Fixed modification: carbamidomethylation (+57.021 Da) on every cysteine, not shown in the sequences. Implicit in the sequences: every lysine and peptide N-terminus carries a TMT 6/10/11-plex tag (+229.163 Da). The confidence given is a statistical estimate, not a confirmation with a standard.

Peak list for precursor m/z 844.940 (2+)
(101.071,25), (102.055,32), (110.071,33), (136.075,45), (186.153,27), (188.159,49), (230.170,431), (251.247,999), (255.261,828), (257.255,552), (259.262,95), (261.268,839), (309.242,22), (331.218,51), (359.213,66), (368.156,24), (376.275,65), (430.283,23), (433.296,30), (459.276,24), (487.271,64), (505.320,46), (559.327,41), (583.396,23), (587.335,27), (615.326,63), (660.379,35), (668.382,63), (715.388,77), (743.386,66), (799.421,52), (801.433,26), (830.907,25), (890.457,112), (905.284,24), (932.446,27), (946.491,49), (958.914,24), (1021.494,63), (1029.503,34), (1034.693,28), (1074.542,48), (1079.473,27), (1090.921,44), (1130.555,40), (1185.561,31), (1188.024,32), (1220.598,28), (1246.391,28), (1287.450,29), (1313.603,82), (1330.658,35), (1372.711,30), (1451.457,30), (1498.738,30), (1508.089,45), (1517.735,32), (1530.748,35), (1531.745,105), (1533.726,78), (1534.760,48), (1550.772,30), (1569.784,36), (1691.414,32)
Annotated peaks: Q immonium at 101.07; E immonium at 102.06; Y immonium at 136.08; intact tag at 230.17; a1 at 331.22; b1 at 359.21; y1 at 376.28; a2 at 459.28; b2 at 487.27; y2 at 505.32; a3 at 587.34; b3 at 615.33; y3 at 668.38; a4 at 715.39; b4 at 743.39; y4 at 799.42; b5 at 890.46; y5 at 946.49; b6 at 1021.49; y6 at 1074.54; b8 at 1313.60; y8 at 1330.66
What it could be:
1) EQQQFMYEK - 0.99
Chemical formula: C70[13C]8H119N15[15N]2O22S
Intensity explained: 26%
Protein: Uncharacterized protein (MGAL_10B048345, A0A8B6EE40)
Residues: 879-887
Measured neutral mass: 1687.865 Da

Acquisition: The sample analysed here came from Mytilus galloprovincialis. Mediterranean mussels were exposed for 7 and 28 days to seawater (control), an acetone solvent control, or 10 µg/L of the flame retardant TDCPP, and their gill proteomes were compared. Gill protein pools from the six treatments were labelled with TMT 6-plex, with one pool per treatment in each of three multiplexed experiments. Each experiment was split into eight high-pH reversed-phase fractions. Experimental condition: run type: fraction series; material: gills; mixed conditions: control, solvent control (acetone) and TDCPP 10 µg/L at 7 and 28 days; extract: high pH reversed-phase peptide fraction; fraction: fraction 4. Digest: trypsin. The instrument used was LTQ Orbitrap Elite.